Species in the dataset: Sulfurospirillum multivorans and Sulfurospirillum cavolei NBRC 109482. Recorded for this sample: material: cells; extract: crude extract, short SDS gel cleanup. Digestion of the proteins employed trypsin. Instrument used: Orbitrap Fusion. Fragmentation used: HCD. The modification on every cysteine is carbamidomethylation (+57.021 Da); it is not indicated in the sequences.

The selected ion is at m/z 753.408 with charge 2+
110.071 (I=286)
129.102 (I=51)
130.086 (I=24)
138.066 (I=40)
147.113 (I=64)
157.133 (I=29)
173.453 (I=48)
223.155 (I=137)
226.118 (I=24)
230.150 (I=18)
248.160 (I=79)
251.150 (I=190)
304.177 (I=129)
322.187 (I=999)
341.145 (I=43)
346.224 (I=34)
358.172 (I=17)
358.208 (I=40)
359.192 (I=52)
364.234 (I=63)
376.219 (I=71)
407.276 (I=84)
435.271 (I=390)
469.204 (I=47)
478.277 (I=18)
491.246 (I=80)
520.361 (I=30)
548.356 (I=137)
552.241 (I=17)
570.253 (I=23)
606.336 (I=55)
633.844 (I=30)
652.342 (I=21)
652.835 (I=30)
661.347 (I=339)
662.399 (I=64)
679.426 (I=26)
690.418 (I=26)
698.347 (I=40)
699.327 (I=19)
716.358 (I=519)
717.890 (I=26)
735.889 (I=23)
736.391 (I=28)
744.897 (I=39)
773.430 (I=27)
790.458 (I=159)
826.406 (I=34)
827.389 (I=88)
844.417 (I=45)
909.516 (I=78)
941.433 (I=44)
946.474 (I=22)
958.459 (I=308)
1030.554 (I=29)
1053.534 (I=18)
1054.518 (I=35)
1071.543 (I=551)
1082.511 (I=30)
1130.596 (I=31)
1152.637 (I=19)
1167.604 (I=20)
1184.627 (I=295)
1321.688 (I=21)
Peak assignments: imm(H) at 110.071; y(1)-H2O at 129.102; y(1)-NH3 at 130.086; y(1) at 147.113; a(2) at 157.133; LH-CO internal at 223.155; QP internal at 226.118; y(2)-H2O at 230.150; y(2) at 248.160; LH internal at 251.150; b(3)-H2O at 304.177; b(3) at 322.187; PQD internal at 341.145; y(3)-H2O at 358.208; y(3)-NH3 at 359.192; LHI internal at 364.234; y(3) at 376.219; a(4) at 407.276; b(4) at 435.271; QPQD internal at 469.204; HIIN internal at 478.277; y(4) at 491.246; a(5) at 520.361; b(5) at 548.356; PQDQT internal at 570.253; y(11)-H2O²⁺ at 652.342; y(11)-NH3²⁺ at 652.835; y(11)²⁺ at 661.347; b(6) at 662.399; y(6)-H2O at 698.347; y(6)-NH3 at 699.327; y(6) at 716.358; y(12)²⁺ at 717.890; prec-NH3²⁺ at 744.897; b(7)-NH3 at 773.430; b(7) at 790.458; y(7)-H2O at 826.406; y(7)-NH3 at 827.389; y(7) at 844.417; y(8)-NH3 at 941.433; y(8) at 958.459; y(9)-H2O at 1053.534; y(9)-NH3 at 1054.518; y(9) at 1071.543; b(10) at 1130.596; y(10)-NH3 at 1167.604; y(10) at 1184.627; y(11) at 1321.688
Sequence: ALHIINQPQDQTK 99%
Matched intensity: 92% | Bond coverage: 11 of 12 | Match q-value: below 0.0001 | Protein: SapC-like S-layer protein (SMUL_2210, A0AA86DYN3) | Protein's organism: Sulfurospirillum multivorans | Stretches of unproven order: P8-Q9